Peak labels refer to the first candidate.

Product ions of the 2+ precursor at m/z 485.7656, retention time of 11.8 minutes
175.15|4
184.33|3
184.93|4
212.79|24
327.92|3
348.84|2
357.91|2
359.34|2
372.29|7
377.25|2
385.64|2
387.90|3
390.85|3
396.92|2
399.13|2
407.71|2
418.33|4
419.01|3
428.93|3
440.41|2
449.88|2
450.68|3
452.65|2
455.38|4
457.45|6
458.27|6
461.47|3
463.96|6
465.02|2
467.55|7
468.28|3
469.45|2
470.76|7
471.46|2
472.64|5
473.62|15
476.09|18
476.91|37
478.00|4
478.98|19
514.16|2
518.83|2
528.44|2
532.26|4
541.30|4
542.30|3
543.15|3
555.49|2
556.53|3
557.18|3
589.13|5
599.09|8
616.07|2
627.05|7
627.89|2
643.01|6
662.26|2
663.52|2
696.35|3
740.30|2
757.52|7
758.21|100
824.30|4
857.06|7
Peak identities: y_7 758.21 | b_2 +IV 212.79 | b_3 +D 327.92 | b_6 +GDV 599.09 | b_8 +PQ 824.30 | a_2 184.93 | prec-H2O++ 476.91
Likeliest peptide: IVDGDVPQK
Reliability: 0.99
PTMs: none | Elemental formula: C42H71N11O15 | Error: +3.6 ppm | Explained intensity: 43% | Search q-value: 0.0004 | Protein match: ATP-dependent Clp protease ATP-binding subunit ClpE (C8U37_10190, A0A2T5IR01) | Location: 160-168 | Species: Trichococcus patagoniensis

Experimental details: Organism: Trichococcus patagoniensis. Sample conditions: strain: DSM 18806T; material: cells; treatment: growth at 0 °C; extract: French press lysate, in-gel tryptic digest; fraction: gel slice b. The peptides result from digestion with trypsin. Peptides were fragmented with CID and the spectra were recorded on LTQ Orbitrap. Expect fragment mass errors of up to 0.5 m/z.